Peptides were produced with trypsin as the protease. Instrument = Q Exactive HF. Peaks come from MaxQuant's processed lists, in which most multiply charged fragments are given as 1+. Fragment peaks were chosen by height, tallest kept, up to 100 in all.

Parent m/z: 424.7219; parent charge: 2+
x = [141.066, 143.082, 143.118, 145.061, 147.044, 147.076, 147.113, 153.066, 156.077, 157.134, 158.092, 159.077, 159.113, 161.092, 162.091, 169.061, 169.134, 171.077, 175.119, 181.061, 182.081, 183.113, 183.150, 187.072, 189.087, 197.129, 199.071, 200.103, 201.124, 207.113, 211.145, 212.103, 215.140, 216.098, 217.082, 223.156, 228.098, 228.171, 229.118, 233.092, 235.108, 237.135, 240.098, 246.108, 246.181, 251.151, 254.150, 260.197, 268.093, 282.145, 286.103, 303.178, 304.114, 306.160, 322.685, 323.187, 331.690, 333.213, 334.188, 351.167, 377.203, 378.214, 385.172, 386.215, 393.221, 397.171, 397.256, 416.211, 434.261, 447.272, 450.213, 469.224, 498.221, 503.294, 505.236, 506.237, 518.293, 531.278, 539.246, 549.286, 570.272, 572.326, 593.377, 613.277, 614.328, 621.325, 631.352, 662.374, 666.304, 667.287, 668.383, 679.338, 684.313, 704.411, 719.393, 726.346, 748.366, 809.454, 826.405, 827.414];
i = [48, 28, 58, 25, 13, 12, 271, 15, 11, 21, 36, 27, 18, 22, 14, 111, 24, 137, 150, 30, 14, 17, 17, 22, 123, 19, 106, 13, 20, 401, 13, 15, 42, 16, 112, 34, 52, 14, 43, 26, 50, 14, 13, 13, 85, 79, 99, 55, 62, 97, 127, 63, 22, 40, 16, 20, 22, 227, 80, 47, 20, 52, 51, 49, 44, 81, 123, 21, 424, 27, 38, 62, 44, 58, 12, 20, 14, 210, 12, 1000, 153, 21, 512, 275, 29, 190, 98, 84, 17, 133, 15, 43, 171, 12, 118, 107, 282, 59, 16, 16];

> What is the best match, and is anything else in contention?
EGLDTSVK
Assignment confidence: 99%

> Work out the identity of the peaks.
147.113  y1+
159.077  a2+
169.061  b2-H2O+
187.072  b2+
228.171  y2-H2O+
246.181  y2+
282.145  b3-H2O+
286.103  internal DTS-H2O
304.114  internal DTS
322.685  y6-H2O++
331.690  y6++
333.213  y3+
397.171  b4-H2O+
416.211  parent-NH3++
434.261  y4+
498.221  b5-H2O+
531.278  y5-H2O+
549.286  y5+
662.374  y6+
719.393  y7+

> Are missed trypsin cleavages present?
Missed sites: 0.